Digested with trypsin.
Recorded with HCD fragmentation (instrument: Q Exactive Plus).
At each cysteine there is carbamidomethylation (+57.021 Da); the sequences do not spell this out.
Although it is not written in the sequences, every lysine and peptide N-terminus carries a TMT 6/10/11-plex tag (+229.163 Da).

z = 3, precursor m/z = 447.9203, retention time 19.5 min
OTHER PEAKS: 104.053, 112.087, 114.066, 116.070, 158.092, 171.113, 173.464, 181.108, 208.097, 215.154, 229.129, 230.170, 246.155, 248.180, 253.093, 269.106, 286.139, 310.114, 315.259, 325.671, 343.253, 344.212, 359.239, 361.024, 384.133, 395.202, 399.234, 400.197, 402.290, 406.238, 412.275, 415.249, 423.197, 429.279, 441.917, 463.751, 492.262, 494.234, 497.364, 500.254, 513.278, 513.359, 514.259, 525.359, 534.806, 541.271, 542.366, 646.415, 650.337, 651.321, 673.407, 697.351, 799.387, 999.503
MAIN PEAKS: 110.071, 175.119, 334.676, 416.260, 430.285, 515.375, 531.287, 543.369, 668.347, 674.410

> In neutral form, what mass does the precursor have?
A neutral mass of 1340.739 Da follows from (m/z − 1.00728) × 3.

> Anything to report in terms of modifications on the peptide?
No reportable modification.

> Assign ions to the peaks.
y(1) +R (175.119), y(2) +A (246.155), y(3) +L (359.239), y(4) +G (416.260), y(5) +D (531.287), y(6) +H (668.347), y(6)++ (334.676), y(7) +M (799.387), y(7)++ (400.197), y(9) +SL (999.503), y(9)++ (500.254), b(1) +L (343.253), b(2) +S (430.285), b(3) +L (543.369), b(4) +M (674.410), b(5)++ +H (406.238), b(6)++ +D (463.751), b(7)++ +G (492.262), y(1)-NH3 (158.092), y(2)-NH3 (229.129), y(4)-NH3 (399.234), y(5)-H2O (513.278), y(5)-NH3 (514.259), y(6)-H2O (650.337), y(6)-NH3 (651.321), y(6)-H2O++ (325.671), b(2)-H2O (412.275), b(3)-H2O (525.359), a(1) (315.259), a(2) (402.290), a(3) (515.375), a(4) (646.415), parent-H2O+++ (441.917), GL internal (171.113), HD internal (253.093), MH internal (269.106), DGL internal (286.139), HDG internal (310.114), MHD internal (384.133), HDGL internal (423.197), M immonium (104.053), H immonium (110.071), R-NH3 immonium (112.087), intact tag (230.170)

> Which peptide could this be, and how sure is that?
LSLMHDGLAR (confident, 99%)

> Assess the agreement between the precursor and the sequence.
The mass error is -3.5 ppm, as the calculated m/z is 447.9219.

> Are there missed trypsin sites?
No.